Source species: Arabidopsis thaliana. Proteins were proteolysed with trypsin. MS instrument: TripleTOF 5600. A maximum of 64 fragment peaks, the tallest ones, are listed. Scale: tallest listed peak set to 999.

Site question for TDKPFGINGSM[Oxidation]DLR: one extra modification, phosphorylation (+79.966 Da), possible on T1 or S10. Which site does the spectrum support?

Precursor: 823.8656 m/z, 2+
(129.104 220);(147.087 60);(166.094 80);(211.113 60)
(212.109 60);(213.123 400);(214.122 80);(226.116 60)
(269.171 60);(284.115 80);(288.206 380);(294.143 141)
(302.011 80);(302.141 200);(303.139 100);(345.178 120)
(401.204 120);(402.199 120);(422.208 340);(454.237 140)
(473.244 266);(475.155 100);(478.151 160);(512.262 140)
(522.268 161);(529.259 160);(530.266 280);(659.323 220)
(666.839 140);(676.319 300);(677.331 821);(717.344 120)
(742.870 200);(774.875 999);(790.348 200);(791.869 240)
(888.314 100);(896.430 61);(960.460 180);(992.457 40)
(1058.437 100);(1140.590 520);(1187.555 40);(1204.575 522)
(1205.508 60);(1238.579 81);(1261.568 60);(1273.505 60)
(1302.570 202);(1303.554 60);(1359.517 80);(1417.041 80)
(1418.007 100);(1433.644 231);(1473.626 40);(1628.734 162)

With the modification on S10 there is a fit to b(3) at 345.178, y(7) at 888.314 and y(11) at 1302.570; with it on T1 there is not. S10 is the modified position, so the peptide reads TDKPFGINGS[Phospho]M[Oxidation]DLR.

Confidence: confident
Peak labels: 288.206 is y(2) | 345.178 is b(3) | 666.839 is y(12)-H3PO4++ | 676.319 is y(6)-H3PO4 | 774.875 is precursor-H3PO4++ | 790.348 is y(7)-H3PO4 | 791.869 is precursor-CH4SO++ | 888.314 is y(7) | 960.460 is y(9)-H3PO4 | 1058.437 is y(9) | 1204.575 is y(11)-H3PO4 | 1205.508 is y(10) | 1261.568 is b(12)-H3PO4 | 1302.570 is y(11) | 1359.517 is b(12)